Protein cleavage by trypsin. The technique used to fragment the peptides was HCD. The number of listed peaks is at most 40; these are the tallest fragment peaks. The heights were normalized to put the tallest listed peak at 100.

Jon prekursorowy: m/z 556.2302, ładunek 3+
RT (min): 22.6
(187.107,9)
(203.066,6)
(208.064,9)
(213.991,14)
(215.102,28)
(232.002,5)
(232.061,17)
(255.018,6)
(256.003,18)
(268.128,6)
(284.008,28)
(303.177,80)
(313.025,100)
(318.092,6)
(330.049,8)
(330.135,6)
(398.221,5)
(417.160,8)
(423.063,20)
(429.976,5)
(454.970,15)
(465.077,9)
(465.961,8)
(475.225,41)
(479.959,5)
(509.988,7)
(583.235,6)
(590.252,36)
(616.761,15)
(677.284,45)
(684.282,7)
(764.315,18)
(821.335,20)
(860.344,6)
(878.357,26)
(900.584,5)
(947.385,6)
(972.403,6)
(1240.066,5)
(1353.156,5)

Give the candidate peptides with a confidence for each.
VDDSPSTSGGSSDGDQR - secure, 99%

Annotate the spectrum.
187.107	a2
203.066	int DS
215.102	b2
303.177	y2
318.092	int DDS
417.160	b4
475.225	y4
583.235	b6-18
590.252	y5
616.761	y13-18^2
677.284	y6
684.282	b7-18
764.315	y7
821.335	y8
860.344	y9-18
878.357	y9
947.385	y10-18

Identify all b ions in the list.
b2 and b4.

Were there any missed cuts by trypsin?
None were missed.

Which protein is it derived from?
Ubiquitin-conjugating enzyme E2 E2 (UBE2E2, Q96LR5), residues 8 to 24.

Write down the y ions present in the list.
y2, y4, y5, y6, y7, y8 and y9.